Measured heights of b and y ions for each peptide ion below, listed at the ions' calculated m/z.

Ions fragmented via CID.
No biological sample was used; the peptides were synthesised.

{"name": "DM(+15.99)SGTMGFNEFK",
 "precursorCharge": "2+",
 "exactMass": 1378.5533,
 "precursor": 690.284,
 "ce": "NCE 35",
 "msms": [[263.070,0.26,"b2+"],[294.181,0.16,"y2+"],[350.102,0.13,"b3+"],[371.182,0.06,"y6++"],[407.123,0.06,"b4+"],[423.224,0.10,"y3+"],[487.226,0.03,"y8++"],[508.171,0.19,"b5+"],[515.737,0.06,"y9++"],[537.267,0.39,"y4+"],[559.253,0.23,"y10++"],[632.770,0.13,"y11++"],[639.211,0.26,"b6+"],[684.335,0.06,"y5+"],[741.357,0.94,"y6+"],[843.301,0.19,"b8+"],[872.397,0.65,"y7+"],[957.344,0.06,"b9+"],[973.445,0.29,"y8+"],[1030.466,0.39,"y9+"],[1086.387,0.16,"b10+"],[1117.498,1.00,"y10+"],[1233.455,0.16,"b11+"]]}

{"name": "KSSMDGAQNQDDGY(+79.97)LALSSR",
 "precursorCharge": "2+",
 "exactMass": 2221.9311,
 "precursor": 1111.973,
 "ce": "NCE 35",
 "msms": [[349.183,0.08,"y3+"],[434.207,0.01,"b4+"],[462.267,0.11,"y4+"],[533.304,0.15,"y5+"],[549.234,0.38,"b5+"],[606.255,0.02,"b6+"],[646.388,0.17,"y6+"],[677.292,0.05,"b7+"],[805.351,0.07,"b8+"],[837.860,0.01,"y15++"],[881.343,0.02,"b16++"],[889.418,0.04,"y7+"],[895.373,0.04,"y16++"],[919.394,0.07,"b9+"],[937.885,0.04,"b17++"],[946.439,1.00,"y8+"],[960.893,0.01,"y17++"],[981.401,0.03,"b18++"],[1004.409,0.13,"y18++"],[1047.452,0.23,"b10+"],[1061.466,0.43,"y9+"],[1162.479,0.30,"b11+"],[1176.493,0.17,"y10+"],[1277.506,0.77,"b12+"],[1304.552,0.02,"y11+"],[1334.528,0.03,"b13+"],[1418.595,0.25,"y12+"],[1546.653,0.01,"y13+"],[1577.557,0.08,"b14+"],[1617.690,0.03,"y14+"],[1674.712,0.81,"y15+"],[1690.641,0.06,"b15+"],[1761.679,0.09,"b16+"],[1789.739,0.06,"y16+"],[1874.763,0.15,"b17+"],[1920.779,0.02,"y17+"]]}

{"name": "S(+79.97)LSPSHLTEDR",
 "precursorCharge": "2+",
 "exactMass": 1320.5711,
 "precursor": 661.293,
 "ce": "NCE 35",
 "msms": [[281.090,0.11,"b2+"],[290.146,0.23,"y2+"],[368.122,0.07,"b3+"],[385.693,0.06,"y6++"],[401.678,0.01,"b7++"],[419.188,0.04,"y3+"],[429.209,0.06,"y7++"],[477.736,0.69,"y8++"],[520.236,0.16,"y4+"],[521.252,1.00,"y9++"],[574.237,0.01,"b10++"],[577.794,0.46,"y10++"],[633.320,0.15,"y5+"],[689.265,0.03,"b6+"],[770.379,0.05,"y6+"],[802.349,0.04,"b7+"],[857.411,0.05,"y7+"],[954.464,0.57,"y8+"],[1032.440,0.10,"b9+"],[1041.496,0.02,"y9+"],[1147.467,0.07,"b10+"]]}

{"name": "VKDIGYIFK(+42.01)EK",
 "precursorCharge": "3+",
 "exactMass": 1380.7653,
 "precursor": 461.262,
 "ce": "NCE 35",
 "msms": [[276.155,0.05,"y2+"],[297.168,0.34,"y4++"],[338.687,0.11,"b6++"],[353.710,0.39,"y5++"],[395.229,0.47,"b7++"],[435.242,0.05,"y6++"],[446.261,0.21,"y3+"],[468.763,0.02,"b8++"],[513.303,0.03,"b5+"],[553.816,0.04,"b9++"],[593.329,1.00,"y4+"],[618.337,0.04,"b10++"],[641.856,0.03,"y10++"],[676.366,0.50,"b6+"],[706.413,0.16,"y5+"],[789.451,0.16,"b7+"]]}